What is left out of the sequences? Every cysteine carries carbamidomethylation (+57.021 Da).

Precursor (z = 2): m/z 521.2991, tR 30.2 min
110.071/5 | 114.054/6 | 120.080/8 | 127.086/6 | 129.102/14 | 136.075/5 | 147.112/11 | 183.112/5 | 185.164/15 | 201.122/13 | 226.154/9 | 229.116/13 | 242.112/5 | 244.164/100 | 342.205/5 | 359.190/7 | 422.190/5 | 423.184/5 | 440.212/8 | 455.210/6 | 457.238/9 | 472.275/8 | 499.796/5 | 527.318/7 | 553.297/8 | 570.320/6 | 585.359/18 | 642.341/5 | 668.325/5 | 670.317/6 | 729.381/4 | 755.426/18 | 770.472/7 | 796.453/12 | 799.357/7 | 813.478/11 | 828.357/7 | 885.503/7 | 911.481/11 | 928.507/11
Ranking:
  LDGK[+43.0058]LIDPK: probable, 90%
Modifications: carbamylation on K4
Formula: C46H80N12O15
Theoretical neutral mass: 1040.5866 Da
Matched intensity: 65%
Source protein: Heterogeneous nuclear ribonucleoprotein D-like (HNRNPDL, O14979)
Fragment annotation:
| m/z | ion |
|---|---|
| 244.164 | y2+ |
| 585.359 | y5+ |
| 129.102 | y1-H2O+ |
| 229.116 | b2+ |
| 201.122 | a2+ |
| 796.453 | y7-NH3+ |
| 911.481 | y8-NH3+ |
| 147.112 | y1+ |
| 813.478 | y7+ |
| 928.507 | y8+ |
| 226.154 | y2-H2O+ |
| 457.238 | b4+ |
| 553.297 | b5-NH3+ |
| 440.212 | b4-NH3+ |
| 472.275 | y4+ |
| 359.190 | y3+ |
| 570.320 | b5+ |
| 342.205 | b6++ |

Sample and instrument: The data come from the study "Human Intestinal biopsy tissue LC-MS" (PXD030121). Organism: Homo sapiens. Recorded for this sample: material: colon biopsy tissue; clinical group: severe ulcerative colitis; treatment: none (no infliximab history). The protein sample was treated with trypsin for digestion. Which instrument and fragmentation? Orbitrap Exploris 480 and HCD.